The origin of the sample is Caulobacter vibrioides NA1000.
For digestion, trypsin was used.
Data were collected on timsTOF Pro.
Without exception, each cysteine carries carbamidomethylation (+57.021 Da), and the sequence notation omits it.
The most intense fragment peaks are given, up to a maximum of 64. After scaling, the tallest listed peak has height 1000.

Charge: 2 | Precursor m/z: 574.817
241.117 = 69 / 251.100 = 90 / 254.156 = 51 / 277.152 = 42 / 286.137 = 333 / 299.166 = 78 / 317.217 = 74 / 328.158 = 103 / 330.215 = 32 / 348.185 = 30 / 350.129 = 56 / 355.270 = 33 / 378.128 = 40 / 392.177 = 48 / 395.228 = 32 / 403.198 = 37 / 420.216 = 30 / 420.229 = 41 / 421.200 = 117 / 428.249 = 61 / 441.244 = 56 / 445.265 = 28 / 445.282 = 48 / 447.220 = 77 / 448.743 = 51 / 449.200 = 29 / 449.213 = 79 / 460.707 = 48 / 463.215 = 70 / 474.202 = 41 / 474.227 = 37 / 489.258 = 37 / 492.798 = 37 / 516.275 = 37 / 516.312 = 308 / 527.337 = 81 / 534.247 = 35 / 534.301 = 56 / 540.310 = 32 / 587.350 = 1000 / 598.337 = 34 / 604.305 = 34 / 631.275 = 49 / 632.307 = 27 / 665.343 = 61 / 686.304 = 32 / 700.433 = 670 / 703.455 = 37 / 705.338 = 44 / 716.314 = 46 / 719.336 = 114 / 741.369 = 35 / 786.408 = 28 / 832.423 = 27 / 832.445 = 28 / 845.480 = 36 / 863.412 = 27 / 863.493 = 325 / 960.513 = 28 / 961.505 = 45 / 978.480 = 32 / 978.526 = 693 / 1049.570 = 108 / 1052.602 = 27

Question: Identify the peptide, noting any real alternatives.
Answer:
  VADYIAAQGLK (0.99)

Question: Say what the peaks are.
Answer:
277.15	internal-YI
286.14	b3
317.22	y3
328.16	internal-AAQG
392.18	internal-DYI
428.25	y4-NH3
445.28	y4
449.20	b4
463.22	internal-ADYI
516.28	y10-H2O²⁺
516.31	y5
587.35	y6
700.43	y7
832.42	b8
863.49	y8
960.51	y9-H2O
961.51	y9-NH3
978.53	y9
1049.57	y10

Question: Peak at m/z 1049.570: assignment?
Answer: Ion y10 is the peak at m/z 1049.570: the last 10 residues (ADYIAAQGLK), charge 1+.

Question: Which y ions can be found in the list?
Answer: y3, y4, y5, y6, y7, y8, y9 and y10.

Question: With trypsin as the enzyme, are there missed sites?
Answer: Zero missed sites.

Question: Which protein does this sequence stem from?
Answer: Myo-inositol catabolism protein IolE (iolE, A0A0H3C7Q5), residues 139 to 149.